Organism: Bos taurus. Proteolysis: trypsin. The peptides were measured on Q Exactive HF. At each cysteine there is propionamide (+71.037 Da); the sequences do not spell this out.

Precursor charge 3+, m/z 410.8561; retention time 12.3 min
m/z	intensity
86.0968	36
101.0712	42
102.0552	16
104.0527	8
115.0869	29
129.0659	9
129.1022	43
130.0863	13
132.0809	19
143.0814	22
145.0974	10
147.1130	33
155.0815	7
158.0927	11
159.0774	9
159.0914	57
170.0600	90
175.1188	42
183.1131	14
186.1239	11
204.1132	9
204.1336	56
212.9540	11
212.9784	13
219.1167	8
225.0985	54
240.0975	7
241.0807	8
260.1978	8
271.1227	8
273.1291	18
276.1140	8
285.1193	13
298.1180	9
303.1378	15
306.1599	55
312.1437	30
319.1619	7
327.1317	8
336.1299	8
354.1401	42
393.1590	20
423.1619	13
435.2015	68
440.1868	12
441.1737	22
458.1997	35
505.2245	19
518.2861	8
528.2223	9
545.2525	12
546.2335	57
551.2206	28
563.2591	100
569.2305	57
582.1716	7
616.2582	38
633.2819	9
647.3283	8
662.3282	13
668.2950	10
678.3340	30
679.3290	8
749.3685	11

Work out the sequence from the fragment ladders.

The precursor at m/z 410.8561, charge 3+, has a neutral mass of 1229.546 Da.

y series (read from the C-terminus; start 19.018, water plus a proton):
y1 175.1188: +156.1010 = R
y2 306.1599: +131.0411 = M
y3 435.2015: +129.0416 = E
y4 563.2591: +128.0576 = Q
y5 662.3282: +99.0691 = V
Step from the last y ion to MH+: 568.23 = a gap, left open

Start at 1.007 (a proton) and follow the b series from the N-terminus:
b2 225.0985: +224.0912 = perhaps H + S (order unknown)
b3 354.1401: +129.0416 = E
b4 441.1737: +87.0336 = S
b5 569.2305: +128.0568 = Q
b6 668.2950: +99.0645 = V

That gives {224.0912}ESQVQEMR; these steps do not settle the rest.

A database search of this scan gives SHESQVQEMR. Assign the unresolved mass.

- SH: calculated 224.091, observed 224.0912
Its calculated mass is 1229.546 Da, and the precursor gives 1229.546.

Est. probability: 99%
Marked peaks:
  175.1188 y1
  306.1599 y2
  435.2015 y3
  563.2591 y4
  662.3282 y5
  225.0985 b2
  354.1401 b3
  441.1737 b4
  569.2305 b5
  285.1193 b5²⁺
  668.2950 b6
  158.0927 y1-NH3
  545.2525 y4-H2O
  546.2335 y4-NH3
  273.1291 y4-H2O²⁺
  336.1299 b3-H2O
  423.1619 b4-H2O
  551.2206 b5-H2O
  276.1140 b5-H2O²⁺
  101.0712 Imm-Q
  102.0552 Imm-E
  104.0527 Imm-M